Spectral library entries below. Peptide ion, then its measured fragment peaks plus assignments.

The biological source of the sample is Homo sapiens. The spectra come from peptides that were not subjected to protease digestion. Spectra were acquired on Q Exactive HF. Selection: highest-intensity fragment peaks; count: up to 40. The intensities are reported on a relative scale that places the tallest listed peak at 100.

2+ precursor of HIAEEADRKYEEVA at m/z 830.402
129.10,14
138.07,5
178.13,8
223.16,100 "a2+"
251.15,78 "b2+"
274.09,4
304.18,12 "b3-H2O+"
322.19,7 "b3+"
451.23,8 "b4+"
580.27,4 "b5+"
607.31,8 "b10++"
671.83,14 "b11++"
672.31,5
705.34,5 "y12++"
722.34,5
727.33,5 "b12-H2O++"
736.35,37 "b12++"
736.83,17
761.88,8 "y13++"
766.34,8 "b7+"
771.88,13
778.38,7
785.88,51 "b13++"
821.40,12 "parent-H2O++"
894.47,14 "y7+"
1009.47,6
1050.52,5 "b9+"
1064.98,6
1065.46,4
1080.54,9 "y9+"
1092.49,4
1209.57,11 "y10+"
1221.55,9
1320.60,19 "y11-H2O+"
1338.62,15 "y11+"
1339.59,5
1391.63,4 "y12-H2O+"
1392.62,4 "y12-NH3+"
1409.63,100 "y12+"
1522.71,12 "y13+"
Confidence: very high